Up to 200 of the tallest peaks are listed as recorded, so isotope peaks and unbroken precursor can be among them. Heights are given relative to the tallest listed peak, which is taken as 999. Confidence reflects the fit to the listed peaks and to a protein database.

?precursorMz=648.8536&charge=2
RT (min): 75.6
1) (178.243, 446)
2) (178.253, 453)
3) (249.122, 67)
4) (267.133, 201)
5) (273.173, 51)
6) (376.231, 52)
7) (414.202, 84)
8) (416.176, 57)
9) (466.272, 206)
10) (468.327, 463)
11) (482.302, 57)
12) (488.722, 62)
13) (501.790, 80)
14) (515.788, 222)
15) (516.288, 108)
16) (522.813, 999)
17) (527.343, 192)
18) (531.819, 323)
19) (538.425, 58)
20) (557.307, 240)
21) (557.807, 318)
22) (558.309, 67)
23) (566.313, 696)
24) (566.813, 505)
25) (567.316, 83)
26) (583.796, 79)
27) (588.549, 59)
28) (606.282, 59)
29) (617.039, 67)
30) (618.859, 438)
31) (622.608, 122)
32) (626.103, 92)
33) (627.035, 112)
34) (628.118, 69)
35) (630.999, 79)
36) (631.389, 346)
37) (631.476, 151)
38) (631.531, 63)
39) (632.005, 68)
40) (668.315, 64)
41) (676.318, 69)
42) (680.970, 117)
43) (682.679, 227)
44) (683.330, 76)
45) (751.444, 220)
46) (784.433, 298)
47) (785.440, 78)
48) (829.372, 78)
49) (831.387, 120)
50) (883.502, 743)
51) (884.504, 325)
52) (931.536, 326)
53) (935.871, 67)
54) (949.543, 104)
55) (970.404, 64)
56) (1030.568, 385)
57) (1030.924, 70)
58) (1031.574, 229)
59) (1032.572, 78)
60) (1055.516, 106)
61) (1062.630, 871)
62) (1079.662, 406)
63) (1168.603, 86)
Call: KLYELHVFTF
Assignment confidence: near certain
Theoretical neutral mass: 1295.6914 Da
Taxon: Homo sapiens
Neutral mass: 1295.693 Da
Stretches of unproven order: Y3-H6
Ion assignments: 267.133 y2 | 414.202 y3 | 1055.516 y8 | 1168.603 y9 | 784.433 b6 | 883.502 b7 | 1030.568 b8 | 515.788 b8++ | 566.313 b9++ | 249.122 y2-H2O | 557.307 b9-H2O++ | 516.288 b8++ isotope | 557.807 b9-H2O++ isotope | 558.309 b9-H2O++ 2nd isotope | 566.813 b9++ isotope | 567.316 b9++ 2nd isotope | 785.440 b6 isotope | 884.504 b7 isotope | 1031.574 b8 isotope | 1032.572 b8 2nd isotope

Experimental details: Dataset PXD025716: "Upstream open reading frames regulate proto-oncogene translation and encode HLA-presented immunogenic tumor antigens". Species of origin: Homo sapiens. Digestion enzyme: none used. Tandem mass spectra were obtained by CID.